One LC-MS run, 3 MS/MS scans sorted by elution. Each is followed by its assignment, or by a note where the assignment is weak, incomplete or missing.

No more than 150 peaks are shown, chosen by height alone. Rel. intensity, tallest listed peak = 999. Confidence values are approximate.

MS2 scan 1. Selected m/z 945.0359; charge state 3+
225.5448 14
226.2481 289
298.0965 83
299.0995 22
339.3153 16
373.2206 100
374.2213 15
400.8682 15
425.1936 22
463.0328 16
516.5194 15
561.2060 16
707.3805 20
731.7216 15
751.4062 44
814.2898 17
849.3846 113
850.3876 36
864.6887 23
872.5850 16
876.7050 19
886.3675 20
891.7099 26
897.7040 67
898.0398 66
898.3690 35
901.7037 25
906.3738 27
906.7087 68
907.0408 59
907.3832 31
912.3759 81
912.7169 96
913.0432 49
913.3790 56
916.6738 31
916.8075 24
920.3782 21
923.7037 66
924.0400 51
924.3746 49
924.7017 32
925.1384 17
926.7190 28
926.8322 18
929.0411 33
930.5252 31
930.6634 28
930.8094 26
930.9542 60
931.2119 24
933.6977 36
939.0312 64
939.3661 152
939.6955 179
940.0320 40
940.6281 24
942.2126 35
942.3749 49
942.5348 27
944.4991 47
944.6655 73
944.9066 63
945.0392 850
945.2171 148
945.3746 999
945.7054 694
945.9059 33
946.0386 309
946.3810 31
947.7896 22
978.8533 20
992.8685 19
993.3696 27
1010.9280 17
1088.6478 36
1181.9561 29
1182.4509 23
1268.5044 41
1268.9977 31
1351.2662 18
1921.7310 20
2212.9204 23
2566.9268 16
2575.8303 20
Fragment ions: 373.2206 -> y3 +PTR; 849.3846 -> y7; 425.1936 -> y7 2+; 1268.5044 -> y23 2+; 298.0965 -> b2 +C[Carbamidomethyl]H; 814.2898 -> b7; 992.8685 -> b18 2+; 751.4062 -> y7-H3PO4; 1181.9561 -> b22-H3PO4 2+; 912.3759 -> p-H3PO4 3+; 923.7037 -> p-CH4SO 3+; 939.0312 -> p-H2O 3+; 939.3661 -> p-NH3 3+; 945.0392 -> p 3+; 299.0995 -> b2 M+1; 374.2213 -> y3 M+1; 850.3876 -> y7 M+1; 912.7169 -> p-H3PO4 3+ M+1; 913.0432 -> p-H3PO4 3+ M+2; 913.3790 -> p-H3PO4 3+ M+3; 924.0400 -> p-CH4SO 3+ M+1; 924.3746 -> p-CH4SO 3+ M+2; 924.7017 -> p-CH4SO 3+ M+3; 939.6955 -> p-NH3 3+ M+1; 940.0320 -> p-NH3 3+ M+2; 945.3746 -> p 3+ M+1; 945.7054 -> p 3+ M+2; 946.0386 -> p 3+ M+3; 993.3696 -> b18 2+ M+1; 1182.4509 -> b22-H3PO4 2+ M+1; 1268.9977 -> y23 2+ M+1
First choice: C[Carbamidomethyl]HNSNNSC[Carbamidomethyl]GM[Oxidation]SSSSESNKPPTT[Phospho]PTR - uncertain, 50%; C[Carbamidomethyl]HNSNNSC[Carbamidomethyl]GM[Oxidation]SSSSESNKPPT[Phospho]TPTR - outside chance, 10%; something unlisted - uncertain, 40%
The peaks do not settle the modification site.

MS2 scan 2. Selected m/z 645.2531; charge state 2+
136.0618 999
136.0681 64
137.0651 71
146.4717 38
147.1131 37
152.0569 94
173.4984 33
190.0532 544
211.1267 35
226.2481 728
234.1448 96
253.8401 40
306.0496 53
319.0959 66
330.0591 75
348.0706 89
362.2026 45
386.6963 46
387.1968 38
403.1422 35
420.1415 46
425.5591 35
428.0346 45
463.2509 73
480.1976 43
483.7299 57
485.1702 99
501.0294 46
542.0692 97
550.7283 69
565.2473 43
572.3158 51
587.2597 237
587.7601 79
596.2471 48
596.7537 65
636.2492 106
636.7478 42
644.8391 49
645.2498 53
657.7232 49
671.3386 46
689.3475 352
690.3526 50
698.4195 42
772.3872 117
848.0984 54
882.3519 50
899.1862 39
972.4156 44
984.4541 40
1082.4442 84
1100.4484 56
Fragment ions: 147.1131 -> y1 +K; 234.1448 -> y2 +S; 362.2026 -> y3 +Q; 463.2509 -> y4 +T; 689.3475 -> y6 +PE; 1100.4484 -> y9 +ETT[Phospho]; 550.7283 -> y9 2+; 190.0532 -> b1 +[Acetyl]-M[Oxidation]; 319.0959 -> b2 +E; 420.1415 -> b3 +T; 671.3386 -> y6-H2O; 772.3872 -> y7-H3PO4; 386.6963 -> y7-H3PO4 2+; 1082.4442 -> y9-H2O; 636.2492 -> p-H2O 2+; 645.2498 -> p 2+; 387.1968 -> y7-H3PO4 2+ M+1; 636.7478 -> p-H2O 2+ M+1; 690.3526 -> y6 M+1
First choice: [Acetyl]-M[Oxidation]ETT[Phospho]PETQSK - secure, 99%
Modifications: acetylation on the N-terminus, oxidation on M1 and phosphorylation on T4; Molecular formula: C48H81N12O25PS; Share of listed intensity explained: 35%; Order not shown by the fragments: P5-E6

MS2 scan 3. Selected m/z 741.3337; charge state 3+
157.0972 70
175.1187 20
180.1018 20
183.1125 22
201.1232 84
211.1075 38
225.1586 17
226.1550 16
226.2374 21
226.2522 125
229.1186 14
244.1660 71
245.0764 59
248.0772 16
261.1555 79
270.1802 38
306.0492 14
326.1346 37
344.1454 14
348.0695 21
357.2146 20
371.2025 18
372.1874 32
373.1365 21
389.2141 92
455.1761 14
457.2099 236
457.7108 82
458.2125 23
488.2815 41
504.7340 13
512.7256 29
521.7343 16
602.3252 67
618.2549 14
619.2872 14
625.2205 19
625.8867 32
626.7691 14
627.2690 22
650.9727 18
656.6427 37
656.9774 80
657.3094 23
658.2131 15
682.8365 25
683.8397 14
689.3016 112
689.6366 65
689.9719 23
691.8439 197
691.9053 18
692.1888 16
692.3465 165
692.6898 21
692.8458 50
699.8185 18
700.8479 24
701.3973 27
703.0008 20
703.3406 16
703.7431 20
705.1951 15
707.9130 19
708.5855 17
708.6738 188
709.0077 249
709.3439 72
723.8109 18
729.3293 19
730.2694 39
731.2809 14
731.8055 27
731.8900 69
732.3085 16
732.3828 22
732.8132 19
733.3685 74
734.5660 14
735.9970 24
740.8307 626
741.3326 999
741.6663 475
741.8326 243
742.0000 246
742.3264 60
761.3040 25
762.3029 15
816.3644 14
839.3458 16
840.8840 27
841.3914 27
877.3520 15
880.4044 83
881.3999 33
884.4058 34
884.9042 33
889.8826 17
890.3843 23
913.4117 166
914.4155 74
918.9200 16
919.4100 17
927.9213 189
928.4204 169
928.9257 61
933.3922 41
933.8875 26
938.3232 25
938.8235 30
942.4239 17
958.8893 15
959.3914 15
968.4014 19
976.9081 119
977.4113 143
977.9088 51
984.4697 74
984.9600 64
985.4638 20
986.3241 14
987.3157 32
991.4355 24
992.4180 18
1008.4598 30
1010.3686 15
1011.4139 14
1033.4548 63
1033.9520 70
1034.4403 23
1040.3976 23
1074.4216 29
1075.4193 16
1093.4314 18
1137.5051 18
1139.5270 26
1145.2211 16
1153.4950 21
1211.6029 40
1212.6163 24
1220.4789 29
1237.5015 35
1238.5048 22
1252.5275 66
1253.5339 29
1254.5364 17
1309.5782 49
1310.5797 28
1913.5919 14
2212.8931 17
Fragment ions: 175.1187 -> y1 +R; 729.3293 -> y6; 816.3644 -> y7 +S; 913.4117 -> y8 +P; 457.2099 -> y8 2+; 521.7343 -> y9 2+ +E; 761.3040 -> y14 2+; 839.3458 -> y15 2+ +R; 889.8826 -> y16 2+ +T; 933.3922 -> y17 2+ +S; 976.9081 -> y18 2+ +S; 1033.4548 -> y19 2+ +I; 689.3016 -> y19 3+; 157.0972 -> b2 +GV; 270.1802 -> b3 +I; 357.2146 -> b4 +S; 701.3973 -> b7 +STR; 1309.5782 -> b13; 512.7256 -> y9-H2O 2+; 840.8840 -> y16-H3PO4 2+; 884.4058 -> y17-H3PO4 2+; 927.9213 -> y18-H3PO4 2+; 968.4014 -> y18-NH3 2+; 984.4697 -> y19-H3PO4 2+; 1211.6029 -> b13-H3PO4; 708.6738 -> p-H3PO4 3+; 741.3326 -> p 3+; 457.7108 -> y8 2+ M+1; 458.2125 -> y8 2+ M+2; 689.6366 -> y19 3+ M+1; 689.9719 -> y19 3+ M+2; 709.0077 -> p-H3PO4 3+ M+1; 709.3439 -> p-H3PO4 3+ M+2; 741.6663 -> p 3+ M+1; 742.0000 -> p 3+ M+2; 841.3914 -> y16-H3PO4 2+ M+1; 884.9042 -> y17-H3PO4 2+ M+1; 890.3843 -> y16 2+ M+1; 914.4155 -> y8 M+1; 928.4204 -> y18-H3PO4 2+ M+1; 928.9257 -> y18-H3PO4 2+ M+2; 933.8875 -> y17 2+ M+1; 977.4113 -> y18 2+ M+1; 977.9088 -> y18 2+ M+2; 1033.9520 -> y19 2+ M+1; 1212.6163 -> b13-H3PO4 M+1; 1310.5797 -> b13 M+1
First choice: GVISSTRPGS[Phospho]SAEPSENHSSR - uncertain, 60%; GVISSTRPGSS[Phospho]AEPSENHSSR - uncertain, 40%
The peaks do not settle the modification site.

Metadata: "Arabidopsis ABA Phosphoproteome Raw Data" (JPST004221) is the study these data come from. The sample material stems from Arabidopsis thaliana. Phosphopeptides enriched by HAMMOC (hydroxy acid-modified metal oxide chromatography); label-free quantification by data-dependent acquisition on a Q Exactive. Sample details: strain: Col-0; genotype: wild type; material: shoot; treatment: abscisic acid (ABA); dose: 50 µM; time: 90 min; extract: phosphopeptide enrichment (HAMMOC). The protease used was trypsin. Spectra from Q Exactive, fragmentation method HCD.